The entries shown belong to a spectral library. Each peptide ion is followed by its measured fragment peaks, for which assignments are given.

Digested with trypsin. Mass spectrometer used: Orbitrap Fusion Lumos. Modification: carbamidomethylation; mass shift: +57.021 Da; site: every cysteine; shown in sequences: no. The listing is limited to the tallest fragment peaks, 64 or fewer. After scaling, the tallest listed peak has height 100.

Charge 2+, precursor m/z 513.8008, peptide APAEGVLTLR
- 110.071 (4)
- 129.102 (2)
- 136.076 (6)
- 141.102 (38) [a2+]
- 158.092 (1) [y1-NH3+]
- 169.097 (38) [b2+]
- 173.093 (3) [int AE-CO]
- 175.119 (9) [y1+]
- 199.181 (2)
- 201.088 (3) [int AE]
- 215.138 (2) [int LT]
- 222.123 (2) [b3-H2O+]
- 223.107 (2)
- 234.144 (1)
- 240.134 (10) [b3+]
- 251.102 (1)
- 258.109 (2) [int AEG]
- 270.145 (1)
- 271.173 (4) [y2-NH3+]
- 288.203 (2) [y2+]
- 298.139 (12) [int PAE]
- 341.181 (3) [a4+]
- 355.160 (4) [int PAEG]
- 357.178 (1) [int AEGV]
- 369.177 (5) [b4+]
- 372.224 (1) [y3-NH3+]
- 381.188 (1)
- 389.250 (8) [y3+]
- 418.240 (3)
- 426.240 (2)
- 454.227 (4) [int PAEGV]
- 470.309 (13)
- 482.264 (1)
- 485.308 (1) [y4-NH3+]
- 497.269 (2) [a6+]
- 502.334 (21) [y4+]
- 519.248 (1)
- 525.264 (1) [b6+]
- 531.321 (2)
- 532.327 (4)
- 601.403 (9) [y5+]
- 658.424 (60) [y6+]
- 661.366 (2)
- 662.370 (3)
- 688.377 (1)
- 769.454 (6) [y7-H2O+]
- 774.449 (1)
- 775.457 (3)
- 787.466 (64) [y7+]
- 801.461 (2)
- 823.473 (1)
- 840.490 (4) [y8-H2O+]
- 858.503 (100) [y8+]
- 862.487 (5)
- 868.490 (1)
- 937.546 (6) [y9-H2O+]
- 955.556 (66) [y9+]
Probability correct: 0.99

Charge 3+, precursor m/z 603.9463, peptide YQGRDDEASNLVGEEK
- 119.049 (4)
- 129.102 (11) [y1-H2O+]
- 130.086 (7) [y1-NH3+]
- 136.076 (100) [immonium Y]
- 147.044 (9)
- 147.112 (14) [y1+]
- 181.097 (25)
- 187.070 (7) [int GE]
- 200.139 (6)
- 202.083 (12) [int SN]
- 223.107 (9)
- 240.134 (4)
- 258.144 (18) [y2-H2O+]
- 262.140 (11)
- 275.103 (7) [b2-NH3+]
- 276.155 (27) [y2+]
- 286.139 (4) [int VGE]
- 292.129 (18) [b2+]
- 315.167 (5) [int SNL]
- 316.114 (5) [int DEA]
- 369.214 (4)
- 375.223 (8)
- 387.187 (8) [y3-H2O+]
- 415.178 (4) [int VGEE]
- 432.675 (8) [b7++]
- 444.192 (9)
- 454.197 (8)
- 462.219 (78) [y4+]
- 561.287 (66) [y5+]
- 568.734 (5) [b10++]
- 572.246 (5)
- 573.226 (10)
- 625.274 (5) [b11++]
- 644.265 (8)
- 674.370 (32) [y6+]
- 701.281 (4)
- 713.283 (4)
- 735.305 (19) [b6+]
- 750.849 (5) [y14-H2O++]
- 755.300 (6)
- 772.325 (6)
- 788.414 (22) [y7+]
- 816.366 (4)
- 823.883 (13) [y15++]
- 836.354 (14) [a7+]
- 845.332 (9)
- 858.421 (5) [y8-NH3+]
- 864.346 (39) [b7+]
- 875.447 (25) [y8+]
- 907.381 (8)
- 935.380 (36) [b8+]
- 946.480 (6) [y9+]
- 956.413 (6)
- 958.415 (6)
- 1004.403 (14) [b9-H2O+]
- 1022.414 (15) [b9+]
- 1057.494 (4)
- 1118.442 (10) [b10-H2O+]
- 1136.456 (31) [b10+]
- 1243.536 (6)
- 1501.675 (21) [y14-NH3+]
- 1518.701 (65) [y14+]
- 1612.711 (18)
- 1629.735 (27) [y15-NH3+]
Probability correct: 0.99

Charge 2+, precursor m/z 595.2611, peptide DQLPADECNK
- 115.050 (2)
- 129.066 (2)
- 129.102 (3) [y1-H2O+]
- 132.077 (8)
- 133.061 (19)
- 141.102 (1) [int PA-CO]
- 147.113 (2) [y1+]
- 169.097 (1) [int PA]
- 181.061 (1)
- 184.071 (2)
- 198.087 (1)
- 201.123 (1)
- 209.056 (5)
- 216.098 (5) [a2+]
- 226.082 (13) [b2-H2O+]
- 227.066 (12) [b2-NH3+]
- 243.109 (7)
- 244.092 (82) [b2+]
- 261.155 (2) [y2+]
- 284.123 (4) [int PAD]
- 294.145 (1)
- 295.103 (2)
- 296.086 (2)
- 312.130 (2)
- 312.159 (1)
- 330.140 (2)
- 339.166 (1) [b3-H2O+]
- 340.149 (1) [b3-NH3+]
- 357.177 (6) [b3+]
- 373.178 (1)
- 390.199 (4)
- 404.163 (2) [y3-NH3+]
- 405.107 (1) [int DEC]
- 408.187 (1)
- 413.166 (4) [int PADE]
- 421.186 (8) [y3+]
- 425.211 (1)
- 430.192 (1)
- 501.230 (1)
- 519.240 (3)
- 532.216 (3) [y4-H2O+]
- 545.202 (1)
- 550.228 (7) [y4+]
- 573.196 (4) [int PADEC]
- 630.274 (2)
- 648.285 (9)
- 665.256 (8) [y5+]
- 670.209 (1)
- 687.239 (2) [int PADECN]
- 688.227 (3)
- 705.251 (3)
- 736.292 (9) [y6+]
- 747.352 (10)
- 815.335 (3) [y7-H2O+]
- 816.321 (6) [y7-NH3+]
- 833.345 (100) [y7+]
- 860.436 (6)
- 929.434 (2)
- 946.429 (10) [y8+]
- 947.461 (15)
- 1057.515 (2)
- 1085.511 (2)
- 1155.521 (1)
- 1188.552 (2)
Probability correct: 0.99